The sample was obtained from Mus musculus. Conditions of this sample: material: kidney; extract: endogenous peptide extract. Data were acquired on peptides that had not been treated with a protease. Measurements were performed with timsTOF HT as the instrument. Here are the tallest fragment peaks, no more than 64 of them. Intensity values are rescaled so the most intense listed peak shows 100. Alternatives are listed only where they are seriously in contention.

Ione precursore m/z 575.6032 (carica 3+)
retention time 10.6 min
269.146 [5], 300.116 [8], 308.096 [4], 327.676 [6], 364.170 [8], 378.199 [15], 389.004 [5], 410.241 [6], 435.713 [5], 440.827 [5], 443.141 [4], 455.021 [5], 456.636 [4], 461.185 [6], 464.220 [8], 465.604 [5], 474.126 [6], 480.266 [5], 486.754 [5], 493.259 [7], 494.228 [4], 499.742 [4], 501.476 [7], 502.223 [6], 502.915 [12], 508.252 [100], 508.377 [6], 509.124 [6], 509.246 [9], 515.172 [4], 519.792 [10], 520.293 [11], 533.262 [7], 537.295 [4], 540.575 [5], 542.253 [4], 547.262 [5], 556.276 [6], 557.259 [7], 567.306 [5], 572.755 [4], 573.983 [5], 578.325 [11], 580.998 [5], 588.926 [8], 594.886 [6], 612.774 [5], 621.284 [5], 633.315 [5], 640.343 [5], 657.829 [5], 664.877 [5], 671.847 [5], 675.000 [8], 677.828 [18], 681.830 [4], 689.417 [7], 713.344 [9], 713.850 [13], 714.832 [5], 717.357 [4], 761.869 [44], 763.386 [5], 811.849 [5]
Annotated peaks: 567.306 [y4+]; 327.676 [y5++]; 378.199 [y6++]; 435.713 [y7++]; 464.220 [y8++]; 499.742 [y9++]; 557.259 [y10++]; 621.284 [y11++]; 677.828 [y12++]; 713.344 [y13++]; 761.869 [y14++]; 508.252 [y14+++]; 300.116 [b3+]; 612.774 [y11-NH3++]; 410.241 [int. PALQ]; 713.850 [y13++ M+1]
Best hit: SDPALQDAGDTSKKEY
Chance of being right: 0.99
Formula: C72H113N19O30
Monoisotopic mass: 1723.7901 Da
Cleavages seen: 11 of 15
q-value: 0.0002
Protein match: Glycophorin-C (Gypc, Q78HU7)
Location: 78-93